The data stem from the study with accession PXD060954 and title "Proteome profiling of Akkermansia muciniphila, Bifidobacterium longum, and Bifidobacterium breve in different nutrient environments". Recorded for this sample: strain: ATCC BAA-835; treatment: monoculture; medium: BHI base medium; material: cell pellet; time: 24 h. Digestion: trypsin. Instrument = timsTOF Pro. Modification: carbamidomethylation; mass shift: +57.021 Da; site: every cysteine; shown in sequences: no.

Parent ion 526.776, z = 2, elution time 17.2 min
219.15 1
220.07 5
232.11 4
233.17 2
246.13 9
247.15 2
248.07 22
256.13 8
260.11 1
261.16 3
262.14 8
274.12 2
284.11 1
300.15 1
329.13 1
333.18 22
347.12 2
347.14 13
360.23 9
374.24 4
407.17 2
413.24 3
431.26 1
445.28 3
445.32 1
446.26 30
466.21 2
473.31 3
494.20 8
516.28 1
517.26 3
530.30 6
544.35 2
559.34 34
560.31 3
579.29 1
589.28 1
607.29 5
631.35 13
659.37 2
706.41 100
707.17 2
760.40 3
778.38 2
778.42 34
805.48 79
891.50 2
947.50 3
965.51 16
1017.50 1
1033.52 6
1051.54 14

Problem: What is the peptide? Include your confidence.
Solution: SCVFIIADK (0.99)

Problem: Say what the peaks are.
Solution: 706.41 = y6; 805.48 = y7; 559.34 = y5; 446.26 = y4; 248.07 = b2; 333.18 = y3; 965.51 = y8; 347.14 = b3; 360.23 = int(VFI); 262.14 = y2; 494.20 = b4; 220.07 = a2; 607.29 = b5; 374.24 = int(FII); 232.11 = int(CV-CO); 445.28 = int(FIIA); 413.24 = int(IIAD); 261.16 = int(FI); 473.31 = int(VFII); 947.50 = y8-H2O; 247.15 = int(VF); 407.17 = int(CVF); 466.21 = a4; 589.28 = b5-H2O; 300.15 = int(IAD); 260.11 = int(CV); 329.13 = b3-H2O; 579.29 = a5; 219.15 = int(VF-CO)

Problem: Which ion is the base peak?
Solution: The peak at m/z 706.41 is y6: the last 6 residues (FIIADK), charge 1+.

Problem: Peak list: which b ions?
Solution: b2, b3, b4 and b5.

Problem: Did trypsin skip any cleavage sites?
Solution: No missed cleavages.

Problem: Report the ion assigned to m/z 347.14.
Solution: At m/z 347.14: b3, corresponding to the first 3 residues (SCV), charge 1+.